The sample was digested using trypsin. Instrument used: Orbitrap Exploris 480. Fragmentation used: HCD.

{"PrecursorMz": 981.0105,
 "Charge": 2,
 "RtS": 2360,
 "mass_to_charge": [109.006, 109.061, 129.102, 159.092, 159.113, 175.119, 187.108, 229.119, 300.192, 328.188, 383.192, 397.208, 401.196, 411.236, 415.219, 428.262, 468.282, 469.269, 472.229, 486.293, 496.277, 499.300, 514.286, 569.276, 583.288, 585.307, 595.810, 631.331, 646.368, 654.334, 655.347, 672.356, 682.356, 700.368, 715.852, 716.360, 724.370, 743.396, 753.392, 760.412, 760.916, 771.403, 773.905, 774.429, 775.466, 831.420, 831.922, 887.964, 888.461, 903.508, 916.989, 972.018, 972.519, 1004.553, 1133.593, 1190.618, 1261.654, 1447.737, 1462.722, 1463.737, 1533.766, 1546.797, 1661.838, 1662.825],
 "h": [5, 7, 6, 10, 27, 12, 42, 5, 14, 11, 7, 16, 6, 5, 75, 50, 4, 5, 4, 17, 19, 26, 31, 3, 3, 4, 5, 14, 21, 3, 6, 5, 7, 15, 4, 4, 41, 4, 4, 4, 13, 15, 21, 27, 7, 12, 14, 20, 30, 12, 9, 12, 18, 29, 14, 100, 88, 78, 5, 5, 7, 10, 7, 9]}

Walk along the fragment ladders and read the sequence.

A precursor at m/z 981.0105 with charge 2+ means a neutral mass of 1960.006 Da.

Take water plus a proton (19.018) as the start and read the y series from the C-terminus:
y1 175.119: +156.101 = R
y 428.262: +253.143 = tentatively P + R, order unknown
y 499.300: +71.038 = A
y 646.368: +147.068 = F
y 903.508: +257.140 = tentatively E + K, or R + T, order unknown
y 1004.553: +101.045 = T
y 1133.593: +129.040 = E
y 1190.618: +57.025 = G
y 1261.654: +71.036 = A
y 1447.737: +186.083 = W
y 1546.797: +99.060 = V
y 1661.838: +115.041 = D
The whole peptide (MH+) lies 299.18 above the last y ion, matching tentatively L/I + W, order unknown

The b ions, taken from the N-terminus, build up from a proton (1.007):
b2 187.108: +186.101 = tentatively S + V, order unknown
b3 300.192: +113.084 = L/I
b4 415.219: +115.027 = D
b5 514.286: +99.067 = V
b6 700.368: +186.082 = W
b7 771.403: +71.035 = A
b 1462.722: +691.319 = a stretch of undetermined residues
b 1533.766: +71.044 = A

These singly charged ions give only part of the sequence: {186.101}LDVWAGET{257.140}FA{253.143}R. Read L as L or I.

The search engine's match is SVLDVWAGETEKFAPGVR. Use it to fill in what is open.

186.101 Da is SV, whose residues add up to 186.100.
257.140 Da is EK, whose residues add up to 257.138.
253.143 Da is PGV, whose residues add up to 253.143.
Peptide mass: 1960.005 Da (calculated).

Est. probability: 99%
Fragment assignments: [(1190.618, "y11"), (1261.654, "y12"), (1447.737, "y13"), (415.219, "b4"), (428.262, "y4"), (187.108, "b2"), (724.370, "y13²⁺"), (514.286, "b5"), (888.461, "y16²⁺ isotope"), (1004.553, "y9"), (159.113, "a2"), (499.300, "y5"), (646.368, "y6"), (773.905, "y14²⁺"), (887.964, "y16²⁺"), (496.277, "b5-H2O"), (486.293, "a5"), (397.208, "b4-H2O"), (771.403, "b7"), (700.368, "b6"), (300.192, "b3"), (831.922, "y15²⁺ isotope"), (1133.593, "y10"), (631.331, "y12²⁺"), (175.119, "y1"), (903.508, "y8"), (831.420, "y15²⁺"), (328.188, "internal-VLD"), (159.092, "imm. W"), (1546.797, "y14"), (1533.766, "b14"), (1661.838, "y15"), (682.356, "b6-H2O"), (229.119, "internal-LD"), (411.236, "y4-NH3"), (1463.737, "b13 isotope"), (595.810, "y11²⁺"), (1462.722, "b13"), (753.392, "b7-H2O"), (716.360, "y13-NH3²⁺ isotope"), (715.852, "y13-NH3²⁺")]